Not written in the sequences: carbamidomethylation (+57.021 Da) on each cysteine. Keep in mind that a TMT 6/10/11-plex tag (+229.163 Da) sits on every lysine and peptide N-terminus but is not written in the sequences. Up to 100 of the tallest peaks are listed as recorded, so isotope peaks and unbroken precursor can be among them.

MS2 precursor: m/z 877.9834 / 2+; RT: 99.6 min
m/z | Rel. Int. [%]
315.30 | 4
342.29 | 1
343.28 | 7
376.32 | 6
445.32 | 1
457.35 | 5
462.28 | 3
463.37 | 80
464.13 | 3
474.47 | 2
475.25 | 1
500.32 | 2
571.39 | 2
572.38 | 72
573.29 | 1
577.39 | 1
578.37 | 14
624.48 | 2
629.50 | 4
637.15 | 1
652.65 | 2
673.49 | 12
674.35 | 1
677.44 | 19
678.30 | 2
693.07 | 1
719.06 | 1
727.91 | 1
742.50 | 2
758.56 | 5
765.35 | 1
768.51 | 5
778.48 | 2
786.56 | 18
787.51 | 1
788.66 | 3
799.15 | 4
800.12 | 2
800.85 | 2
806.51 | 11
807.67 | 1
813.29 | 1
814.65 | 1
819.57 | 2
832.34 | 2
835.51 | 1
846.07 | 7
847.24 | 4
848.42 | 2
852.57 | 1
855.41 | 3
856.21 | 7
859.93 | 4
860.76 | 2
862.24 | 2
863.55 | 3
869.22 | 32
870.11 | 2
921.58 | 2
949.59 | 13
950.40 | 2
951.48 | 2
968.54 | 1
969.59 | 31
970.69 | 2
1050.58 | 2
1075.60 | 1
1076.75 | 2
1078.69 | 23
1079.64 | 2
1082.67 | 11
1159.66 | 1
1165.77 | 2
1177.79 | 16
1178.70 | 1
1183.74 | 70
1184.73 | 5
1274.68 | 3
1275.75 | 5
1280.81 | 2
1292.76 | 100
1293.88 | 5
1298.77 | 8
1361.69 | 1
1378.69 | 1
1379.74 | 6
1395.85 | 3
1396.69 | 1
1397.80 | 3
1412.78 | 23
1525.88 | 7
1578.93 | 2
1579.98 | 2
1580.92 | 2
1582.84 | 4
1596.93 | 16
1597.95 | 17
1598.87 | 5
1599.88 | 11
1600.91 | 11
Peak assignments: [(376.32, "y1"), (463.37, "y2"), (578.37, "y3"), (677.44, "y4"), (806.51, "y5"), (969.59, "y6"), (1082.67, "y7"), (1183.74, "y8"), (1298.77, "y9"), (1412.78, "y10"), (343.28, "b1"), (457.35, "b2"), (572.38, "b3"), (673.49, "b4"), (786.56, "b5"), (949.59, "b6"), (1078.69, "b7"), (1177.79, "b8"), (1292.76, "b9"), (1379.74, "b10"), (1165.77, "y8-H2O"), (1280.81, "y9-H2O"), (1395.85, "y10-NH3"), (768.51, "b5-H2O"), (1274.68, "b9-H2O"), (1275.75, "b9-NH3"), (315.30, "a1"), (758.56, "a5"), (921.58, "a6"), (869.22, "prec-H2O++"), (573.29, "b3 isotope"), (674.35, "b4 isotope"), (678.30, "y4 isotope"), (787.51, "b5 isotope"), (807.67, "y5 isotope"), (950.40, "b6 isotope"), (970.69, "y6 isotope"), (1079.64, "b7 isotope"), (1178.70, "b8 isotope"), (1184.73, "y8 isotope"), (1293.88, "b9 isotope"), (1396.69, "y10-NH3 isotope")]
Match: INDTIYEVDSK - 0.99
Mods: only the fixed ones; Matched intensity: 78%; Cleavages seen: 10 of 10; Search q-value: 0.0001; Organism: Homo sapiens; Residues whose order the peaks leave open: none

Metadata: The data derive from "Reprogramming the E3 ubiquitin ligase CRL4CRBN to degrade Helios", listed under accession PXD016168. Taxon: Homo sapiens. Recorded for this sample: run type: fraction series; strain: Jurkat; material: cells; health: T-cell acute lymphoblastic leukemia cell line; time: 4 hours; tmt channels: vehicle (DMSO) x3, ALV1 1 µM, ALV2 1 µM; fraction: 17. Digestion was done with trypsin. Acquisition: CID on Orbitrap Fusion Lumos. Fragments were measured at unit resolution, so match them within 0.5 m/z.